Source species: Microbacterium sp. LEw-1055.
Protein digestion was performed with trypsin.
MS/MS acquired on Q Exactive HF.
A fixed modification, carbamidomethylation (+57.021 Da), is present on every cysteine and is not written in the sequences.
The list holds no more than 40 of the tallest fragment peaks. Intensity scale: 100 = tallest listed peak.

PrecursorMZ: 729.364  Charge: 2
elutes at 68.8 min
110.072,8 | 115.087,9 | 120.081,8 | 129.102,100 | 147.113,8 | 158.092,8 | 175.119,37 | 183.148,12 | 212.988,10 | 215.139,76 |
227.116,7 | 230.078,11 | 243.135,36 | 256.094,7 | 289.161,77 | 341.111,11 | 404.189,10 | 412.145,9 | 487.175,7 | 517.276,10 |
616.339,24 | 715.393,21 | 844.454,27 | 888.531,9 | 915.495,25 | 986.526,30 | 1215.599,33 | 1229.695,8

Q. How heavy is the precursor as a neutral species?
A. 1456.713 Da = 2 × (m/z − 1.00728).

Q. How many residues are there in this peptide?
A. Residues: 15.

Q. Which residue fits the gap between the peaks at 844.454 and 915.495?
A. gap=71.041; residue=alanine (A); residue mass=71.037

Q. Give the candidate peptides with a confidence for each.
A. LEGGDAADIVIDGGR - very strong

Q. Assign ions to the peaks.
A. y3 (289.161); a2 (215.139); y1 (175.119); b2 (243.135); y13 (1215.599); y10 (986.526); y8 (844.454); y9 (915.495); y6 (616.339); internal GGD (230.078); y5 (517.276); y4 (404.189); y1-NH3 (158.092)

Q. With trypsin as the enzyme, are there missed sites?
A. No missed cleavages.

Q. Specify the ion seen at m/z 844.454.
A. m/z 844.454: y8, the last 8 residues (DIVIDGGR), charge 1+.

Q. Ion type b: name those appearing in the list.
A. b2.

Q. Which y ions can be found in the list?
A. y1, y3, y4, y5, y6, y8, y9, y10 and y13.